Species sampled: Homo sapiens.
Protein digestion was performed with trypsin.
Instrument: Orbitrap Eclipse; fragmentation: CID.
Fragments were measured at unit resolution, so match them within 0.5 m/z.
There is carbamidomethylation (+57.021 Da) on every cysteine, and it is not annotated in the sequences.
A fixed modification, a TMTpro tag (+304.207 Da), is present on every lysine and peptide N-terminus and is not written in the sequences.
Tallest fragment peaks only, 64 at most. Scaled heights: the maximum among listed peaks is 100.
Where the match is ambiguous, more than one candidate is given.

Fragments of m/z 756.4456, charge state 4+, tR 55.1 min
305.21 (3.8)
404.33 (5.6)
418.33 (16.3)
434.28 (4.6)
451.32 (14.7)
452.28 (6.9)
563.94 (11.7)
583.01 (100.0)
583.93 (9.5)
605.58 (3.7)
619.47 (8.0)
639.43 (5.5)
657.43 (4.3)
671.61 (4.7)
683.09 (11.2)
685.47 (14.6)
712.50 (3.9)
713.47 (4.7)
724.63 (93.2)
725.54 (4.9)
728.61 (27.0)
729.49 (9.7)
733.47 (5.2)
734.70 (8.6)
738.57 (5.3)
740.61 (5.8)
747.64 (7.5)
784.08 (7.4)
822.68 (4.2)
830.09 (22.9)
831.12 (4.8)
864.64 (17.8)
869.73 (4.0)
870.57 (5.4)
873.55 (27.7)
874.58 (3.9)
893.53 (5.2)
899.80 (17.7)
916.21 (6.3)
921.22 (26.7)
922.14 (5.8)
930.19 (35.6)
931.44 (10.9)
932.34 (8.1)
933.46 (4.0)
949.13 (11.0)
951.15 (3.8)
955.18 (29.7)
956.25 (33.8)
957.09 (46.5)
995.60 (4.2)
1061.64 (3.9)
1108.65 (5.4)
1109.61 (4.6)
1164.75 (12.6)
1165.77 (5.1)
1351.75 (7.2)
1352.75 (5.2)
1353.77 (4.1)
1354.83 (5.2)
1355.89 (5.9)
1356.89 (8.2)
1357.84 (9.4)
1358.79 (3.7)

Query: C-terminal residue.
That is lysine (K).

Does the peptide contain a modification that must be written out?
No reportable modification.

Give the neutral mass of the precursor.
Neutral mass: 3021.753 Da; formula: (m/z − 1.00728) × 4.

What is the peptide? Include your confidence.
FKLESQDSDSIPPSKK [high]

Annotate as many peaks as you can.
y1 = 451.32, b4²⁺ = 563.94, y5²⁺ = 583.01, y6²⁺ = 639.43, b6²⁺ = 671.61, y7²⁺ = 683.09, y8²⁺ = 740.61, y9²⁺ = 784.08, b9²⁺ = 830.09, b10-H2O²⁺ = 864.64, b10²⁺ = 873.55, b11-H2O²⁺ = 921.22, b11²⁺ = 930.19, y12²⁺ = 949.13, b4-H2O = 1108.65, y5 = 1164.75, y5+i = 1165.77

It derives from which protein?
Phosducin (PDC, P20941), residues 32 to 47.

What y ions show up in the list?
y1, y5, y6, y7, y8, y9 and y12.